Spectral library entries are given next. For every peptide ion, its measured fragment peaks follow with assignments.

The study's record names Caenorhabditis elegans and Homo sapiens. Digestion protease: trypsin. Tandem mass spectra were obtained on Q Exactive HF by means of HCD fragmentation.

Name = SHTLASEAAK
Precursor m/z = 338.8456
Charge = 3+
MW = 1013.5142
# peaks
72.081;40.8  84.045;29.0[imm. E-H2O]
84.081;33.3[imm. K-NH3]  86.097;67.4[imm. L/I]
88.040;27.6  102.055;45.6[imm. E]
110.072;15.8[imm. H]  115.087;8.2
129.103;45.4[y1-H2O]  130.086;36.8[y1-NH3]
147.113;59.5[y1]  163.085;9.1
175.119;46.0  181.061;34.8
187.144;9.5  189.087;14.1[internal SE-CO]
199.072;28.5[internal SE-H2O]  206.121;16.7
217.082;100.0[internal SE]  218.150;34.2[y2]
225.099;56.9[b2]  245.077;25.0
282.120;9.0  288.119;18.8[internal ASE]
289.188;36.9[y3]  304.162;24.6
308.135;30.2[b3-H2O]  326.146;41.3[b3]
400.220;14.5[y4-H2O]  413.214;15.1
415.233;15.6  418.231;12.0[y4]
421.220;17.4[b4-H2O]  431.226;10.0
433.242;17.9  439.229;17.7[b4]
449.219;8.5  450.221;10.0
505.262;18.3[y5]  577.314;26.2
Match confidence: 99%

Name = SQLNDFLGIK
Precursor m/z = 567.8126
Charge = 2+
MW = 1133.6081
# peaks
84.045;12.5[imm. Q-NH3]  84.081;19.7[imm. K-NH3]
86.097;100.0[imm. L/I]  87.056;6.3[imm. N]
101.071;9.6[imm. Q]  102.055;9.9
105.066;40.1  110.072;21.3
120.081;89.9[imm. F]  129.103;25.1[y1-H2O]
130.087;17.7[y1-NH3]  136.076;12.7
143.118;7.3  147.113;31.2[y1]
175.119;10.8  181.061;16.6
183.112;6.9  183.149;15.1
185.092;7.5  185.165;10.7
187.108;8.6  187.144;7.7
197.128;6.6  199.072;10.2[b2-NH3]
201.123;7.8  213.087;10.6
216.098;55.7[b2]  218.150;6.2
219.149;36.4  228.135;6.8[internal LN]
247.144;8.8  261.157;7.1
317.219;17.2[y3]  377.147;6.5[internal NDF]
430.302;9.9[y4]  559.285;15.2
577.371;8.8[y5]  806.441;13.1[y7]
919.526;18.1[y8]  925.465;5.9
Match confidence: 99%